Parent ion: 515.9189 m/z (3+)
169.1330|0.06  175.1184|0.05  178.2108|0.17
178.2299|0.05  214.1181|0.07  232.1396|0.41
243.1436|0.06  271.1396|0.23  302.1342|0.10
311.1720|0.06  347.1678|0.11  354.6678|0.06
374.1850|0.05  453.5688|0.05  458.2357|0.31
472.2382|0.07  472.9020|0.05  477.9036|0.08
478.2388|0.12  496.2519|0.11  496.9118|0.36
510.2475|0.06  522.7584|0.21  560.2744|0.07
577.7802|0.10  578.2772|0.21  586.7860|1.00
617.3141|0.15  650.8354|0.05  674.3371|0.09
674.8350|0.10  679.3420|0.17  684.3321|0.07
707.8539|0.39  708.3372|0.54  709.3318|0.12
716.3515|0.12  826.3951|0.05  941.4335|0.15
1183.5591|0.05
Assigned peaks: y1 (175.1184) | y2 (232.1396) | y3 (347.1678) | b2 (374.1850) | y8++ (458.2357) | y11+++ (472.2382) | precursor-NH3+++ (510.2475) | y9++ (522.7584) | y10-H2O++ (577.7802) | y10-NH3++ (578.2772) | y10++ (586.7860) | int(PVRTDD) (684.3321) | y11++ (707.8539)
ID: MK[+114.0429]QEPVRTDDGR
Estimated probability: 99%
PTMs: a diglycine remnant of ubiquitin on K2 | Chemical formula: C61H104N22O23S | Bonds covered: 7 of 11 | Protein: Rho-related GTP-binding protein RhoB (RHOB, P62745) | Residues: 134-145 | Measured neutral mass: 1544.735 Da

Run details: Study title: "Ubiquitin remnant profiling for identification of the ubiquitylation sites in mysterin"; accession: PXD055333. The sample is from Homo sapiens. Recorded for this sample: strain: HEK293T; material: cells; genotype: mysterin wild type overexpression; extract: K-ε-GG ubiquitin remnant peptide enrichment. Proteolysis was carried out with trypsin. Which instrument and fragmentation? Orbitrap Fusion Lumos and HCD.